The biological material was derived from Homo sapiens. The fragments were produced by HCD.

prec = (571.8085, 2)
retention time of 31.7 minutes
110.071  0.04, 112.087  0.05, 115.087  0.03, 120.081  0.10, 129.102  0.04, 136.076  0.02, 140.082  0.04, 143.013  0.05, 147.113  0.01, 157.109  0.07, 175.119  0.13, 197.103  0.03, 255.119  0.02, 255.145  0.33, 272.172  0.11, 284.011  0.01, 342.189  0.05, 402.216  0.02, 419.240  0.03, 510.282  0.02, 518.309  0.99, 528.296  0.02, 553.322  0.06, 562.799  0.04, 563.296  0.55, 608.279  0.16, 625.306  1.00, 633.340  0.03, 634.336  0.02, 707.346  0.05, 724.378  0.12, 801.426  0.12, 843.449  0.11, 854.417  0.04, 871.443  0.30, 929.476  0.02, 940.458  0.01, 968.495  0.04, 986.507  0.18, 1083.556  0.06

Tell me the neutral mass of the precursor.
1141.602 Da, the result of (m/z minus 1.00728) times 2.

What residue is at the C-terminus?
Arginine (R).

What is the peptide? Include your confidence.
#1 RGQPADVFPR, near certain

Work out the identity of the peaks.
b6 at 625.31 | y4 at 518.31 | precursor-17(2+) at 563.30 | y2-17 at 255.15 | b8 at 871.44 | y9 at 986.51 | b6-17 at 608.28 | y1 at 175.12 | b7 at 724.38 | y7 at 801.43 | y2 at 272.17 | a8 at 843.45 | F immonium at 120.08 | y1-18 at 157.11 | b3 at 342.19 | R-17 immonium at 112.09 | b7-17 at 707.35 | b9 at 968.50 | precursor-18(2+) at 562.80 | b8-17 at 854.42 | y3 at 419.24 | y5 at 633.34 | b2-17 at 197.10 | y3-17 at 402.22 | b5 at 510.28